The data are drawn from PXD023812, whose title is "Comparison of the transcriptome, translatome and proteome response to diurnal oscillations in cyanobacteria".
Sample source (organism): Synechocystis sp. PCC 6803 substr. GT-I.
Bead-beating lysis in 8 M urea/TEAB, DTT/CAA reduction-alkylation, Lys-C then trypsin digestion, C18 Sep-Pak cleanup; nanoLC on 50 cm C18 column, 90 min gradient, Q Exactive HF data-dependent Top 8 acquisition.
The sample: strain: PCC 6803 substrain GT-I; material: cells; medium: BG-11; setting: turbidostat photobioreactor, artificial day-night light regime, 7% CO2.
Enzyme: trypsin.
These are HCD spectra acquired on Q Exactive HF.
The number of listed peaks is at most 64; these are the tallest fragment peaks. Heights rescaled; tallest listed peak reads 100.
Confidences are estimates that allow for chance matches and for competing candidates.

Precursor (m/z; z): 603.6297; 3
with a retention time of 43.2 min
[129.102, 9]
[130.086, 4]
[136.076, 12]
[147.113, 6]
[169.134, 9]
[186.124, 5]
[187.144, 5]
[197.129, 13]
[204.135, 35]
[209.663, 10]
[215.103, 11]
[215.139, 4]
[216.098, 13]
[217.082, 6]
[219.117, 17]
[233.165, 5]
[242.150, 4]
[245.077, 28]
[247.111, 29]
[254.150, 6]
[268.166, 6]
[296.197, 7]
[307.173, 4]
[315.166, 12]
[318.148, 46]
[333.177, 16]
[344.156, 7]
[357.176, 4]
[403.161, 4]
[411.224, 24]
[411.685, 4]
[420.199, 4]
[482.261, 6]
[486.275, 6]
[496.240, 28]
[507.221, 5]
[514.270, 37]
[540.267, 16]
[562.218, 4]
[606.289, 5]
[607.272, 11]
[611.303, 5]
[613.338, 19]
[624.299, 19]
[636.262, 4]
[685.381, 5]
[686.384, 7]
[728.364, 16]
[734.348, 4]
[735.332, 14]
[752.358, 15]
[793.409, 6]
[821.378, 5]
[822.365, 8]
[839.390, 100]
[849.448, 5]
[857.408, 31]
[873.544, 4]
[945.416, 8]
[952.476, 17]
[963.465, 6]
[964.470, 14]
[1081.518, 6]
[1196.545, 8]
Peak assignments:
129.102	y1-H2O
130.086	y1-NH3
136.076	imm Y
147.113	y1
169.134	int. PV-CO
186.124	y2-H2O
197.129	int. PV
204.135	y2
215.103	int. VD
216.098	int. SQ
217.082	int. DE-CO
219.117	a2
245.077	int. DE
247.111	b2
254.150	b3-CH4SO
268.166	int. VAP
296.197	int. PVV
315.166	y3-H2O
318.148	b3
333.177	y3
344.156	int. SQQ
411.224	int. PVVD
411.685	y7-NH3++
420.199	y7++
486.275	a5
496.240	y4
507.221	int. SQQY
514.270	b5
540.267	int. PVVDE
606.289	y5-H2O
607.272	y5-NH3
613.338	b6
624.299	y5
728.364	b7
734.348	y6-H2O
735.332	y6-NH3
752.358	y6
793.409	b8-CH4SO
821.378	y7-H2O
822.365	y7-NH3
839.390	y7
857.408	b8
952.476	y8
1081.518	y9
1196.545	y10
Call: M[+15.9949]VAPVVDEISQQYEGK [99%]
PTMs: oxidation on M1
Elemental formula: C78H125N19O28S
Calculated mass: 1807.8662 Da
Mass error: +0.6 ppm
Cleavages seen: 13 of 15
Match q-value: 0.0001
Protein's organism: Synechocystis sp.
Neutral mass: 1807.867 Da
Stretches of unproven order: M1-V2, P4-V5